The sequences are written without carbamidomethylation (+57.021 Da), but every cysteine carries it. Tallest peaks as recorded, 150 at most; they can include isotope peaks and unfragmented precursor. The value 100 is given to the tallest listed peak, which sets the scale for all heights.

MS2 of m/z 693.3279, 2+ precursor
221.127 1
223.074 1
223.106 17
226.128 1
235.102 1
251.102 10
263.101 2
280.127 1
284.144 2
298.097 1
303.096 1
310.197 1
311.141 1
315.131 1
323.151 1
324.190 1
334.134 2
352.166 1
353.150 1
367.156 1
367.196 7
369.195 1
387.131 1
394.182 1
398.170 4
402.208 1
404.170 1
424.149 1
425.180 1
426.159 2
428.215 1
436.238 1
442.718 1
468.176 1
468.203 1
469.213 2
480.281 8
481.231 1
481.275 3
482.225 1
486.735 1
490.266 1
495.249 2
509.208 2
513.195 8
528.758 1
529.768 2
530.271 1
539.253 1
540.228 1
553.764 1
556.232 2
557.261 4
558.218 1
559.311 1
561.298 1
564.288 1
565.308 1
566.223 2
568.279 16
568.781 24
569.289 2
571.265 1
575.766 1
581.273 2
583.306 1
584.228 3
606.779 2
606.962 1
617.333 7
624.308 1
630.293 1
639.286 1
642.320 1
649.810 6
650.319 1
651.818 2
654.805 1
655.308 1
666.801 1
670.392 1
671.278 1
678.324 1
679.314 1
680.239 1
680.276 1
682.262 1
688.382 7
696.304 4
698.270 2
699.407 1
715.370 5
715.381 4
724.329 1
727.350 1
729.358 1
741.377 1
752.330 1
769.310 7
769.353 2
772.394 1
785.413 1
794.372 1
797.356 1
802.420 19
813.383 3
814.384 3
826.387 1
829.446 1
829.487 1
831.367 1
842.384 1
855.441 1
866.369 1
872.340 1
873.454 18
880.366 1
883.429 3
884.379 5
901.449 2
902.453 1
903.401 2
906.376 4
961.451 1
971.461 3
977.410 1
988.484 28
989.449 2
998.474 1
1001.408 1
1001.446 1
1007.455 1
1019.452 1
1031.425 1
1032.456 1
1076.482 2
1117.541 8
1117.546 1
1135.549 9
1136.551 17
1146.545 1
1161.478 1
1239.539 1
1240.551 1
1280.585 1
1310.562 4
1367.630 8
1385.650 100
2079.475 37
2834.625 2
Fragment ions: [(367.196, "y3 +GYK"), (480.281, "y4 +L"), (617.333, "y5 +H"), (688.382, "y6 +A"), (802.420, "y7 +N"), (873.454, "y8 +A"), (988.484, "y9 +D"), (1135.549, "y10 +F"), (568.279, "y10++"), (649.810, "y11++ +Y"), (251.102, "b2 +SY"), (398.170, "b3 +F"), (513.195, "b4 +D"), (584.228, "b5 +A"), (698.270, "b6 +N"), (769.310, "b7 +A"), (906.376, "b8 +H"), (1019.452, "b9 +L"), (1076.482, "b10 +G"), (1239.539, "b11 +Y"), (971.461, "y9-NH3"), (1117.541, "y10-H2O"), (1280.585, "y11-H2O"), (566.223, "b5-H2O"), (680.276, "b6-H2O"), (1001.446, "b9-H2O"), (223.106, "a2"), (1385.650, "precursor"), (263.101, "int(FD)"), (311.141, "int(YF)"), (394.182, "int(ANAH)"), (1240.551, "b11 M+1")]
Peptide call: SYFDANAHLGYK 99%
Mods: none
Intensity explained: 56%
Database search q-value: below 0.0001
Observed mass: 1384.641 Da

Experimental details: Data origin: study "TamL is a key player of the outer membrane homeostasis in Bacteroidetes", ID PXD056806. Species sampled: Flavobacterium johnsoniae. Recorded for this sample: medium: CYE medium. Proteolysis was carried out with trypsin. Spectra from timsTOF Pro.